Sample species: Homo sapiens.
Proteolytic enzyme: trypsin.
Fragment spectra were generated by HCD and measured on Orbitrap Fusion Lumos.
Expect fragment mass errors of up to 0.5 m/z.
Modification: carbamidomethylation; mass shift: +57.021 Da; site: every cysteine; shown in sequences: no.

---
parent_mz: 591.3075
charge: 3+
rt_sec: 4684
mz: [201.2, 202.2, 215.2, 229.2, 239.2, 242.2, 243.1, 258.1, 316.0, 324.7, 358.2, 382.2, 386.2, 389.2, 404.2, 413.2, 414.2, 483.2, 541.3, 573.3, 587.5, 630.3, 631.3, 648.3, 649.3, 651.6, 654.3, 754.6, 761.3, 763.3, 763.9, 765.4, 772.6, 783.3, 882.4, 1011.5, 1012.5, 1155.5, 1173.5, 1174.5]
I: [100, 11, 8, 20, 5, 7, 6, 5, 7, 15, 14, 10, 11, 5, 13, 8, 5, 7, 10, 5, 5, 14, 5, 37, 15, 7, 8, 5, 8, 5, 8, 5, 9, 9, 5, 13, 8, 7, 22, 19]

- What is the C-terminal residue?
  Phenylalanine (F)

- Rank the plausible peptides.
  DIEIKPSVELPFHTF
Estimated confidence: 0.90

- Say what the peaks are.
  201.2 = a2, 229.2 = b2, 324.7 = y5²⁺, 358.2 = b3, 386.2 = y3-H2O, 404.2 = y3, 587.5 = y10²⁺, 630.3 = y5-H2O, 631.3 = y5-H2O isotope, 648.3 = y5, 649.3 = y5 isotope, 651.6 = y11²⁺, 761.3 = y6, 763.3 = y13-H2O²⁺, 765.4 = b7-H2O, 772.6 = y13²⁺, 783.3 = b7, 882.4 = b8, 1011.5 = b9, 1012.5 = b9 isotope, 1155.5 = y10-H2O, 1173.5 = y10, 1174.5 = y10 isotope

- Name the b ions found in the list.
  b2, b3, b7, b8 and b9.